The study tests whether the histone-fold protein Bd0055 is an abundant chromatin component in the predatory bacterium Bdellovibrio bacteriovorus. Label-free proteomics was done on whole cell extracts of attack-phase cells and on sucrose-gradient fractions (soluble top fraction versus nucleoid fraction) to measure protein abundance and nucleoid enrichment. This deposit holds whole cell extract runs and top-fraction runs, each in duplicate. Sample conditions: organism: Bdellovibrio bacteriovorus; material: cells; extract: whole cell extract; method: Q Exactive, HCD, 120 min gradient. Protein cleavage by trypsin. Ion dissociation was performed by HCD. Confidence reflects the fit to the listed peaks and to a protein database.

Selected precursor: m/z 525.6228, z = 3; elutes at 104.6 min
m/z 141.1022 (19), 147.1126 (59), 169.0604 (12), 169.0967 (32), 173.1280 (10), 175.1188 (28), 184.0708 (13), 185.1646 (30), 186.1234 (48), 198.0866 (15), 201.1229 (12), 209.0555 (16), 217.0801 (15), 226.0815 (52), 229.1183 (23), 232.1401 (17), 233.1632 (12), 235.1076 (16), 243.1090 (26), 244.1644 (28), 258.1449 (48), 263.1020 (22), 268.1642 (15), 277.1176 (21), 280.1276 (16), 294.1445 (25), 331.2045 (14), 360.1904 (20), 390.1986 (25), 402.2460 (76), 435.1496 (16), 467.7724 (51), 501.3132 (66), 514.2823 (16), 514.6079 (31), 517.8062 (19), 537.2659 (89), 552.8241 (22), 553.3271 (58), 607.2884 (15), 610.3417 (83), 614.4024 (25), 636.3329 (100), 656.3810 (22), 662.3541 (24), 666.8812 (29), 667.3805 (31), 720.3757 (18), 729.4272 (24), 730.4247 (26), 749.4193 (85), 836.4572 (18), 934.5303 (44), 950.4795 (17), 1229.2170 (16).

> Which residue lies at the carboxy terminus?
The residue is lysine (K).

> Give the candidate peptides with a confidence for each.
NQLDAVK[Carbamidomethyl]LVFNEK - 90%

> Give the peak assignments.
y1 at 147.1126; y3 at 390.1986; y4 at 537.2659; y5 at 636.3329; y6 at 749.4193; y7 at 934.5303; y7 2+ at 467.7724; y9 2+ at 552.8241; y10 2+ at 610.3417; y11 2+ at 666.8812; b2 at 243.1090; y2-H2O at 258.1449; b2-NH3 at 226.0815; internal-LD-CO at 201.1229; internal-LD at 229.1183; y11 2+ isotope at 667.3805

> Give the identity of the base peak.
m/z 636.3329 is due to y5, that is, the last 5 residues (VFNEK), charge 1+.

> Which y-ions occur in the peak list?
y1, y3, y4, y5, y6, y7, y9, y10 and y11.

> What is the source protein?
DNA-directed RNA polymerase subunit beta (rpoB, Q6MJ09, Bdellovibrio bacteriovorus), residues 1061 to 1073.

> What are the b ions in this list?
b2.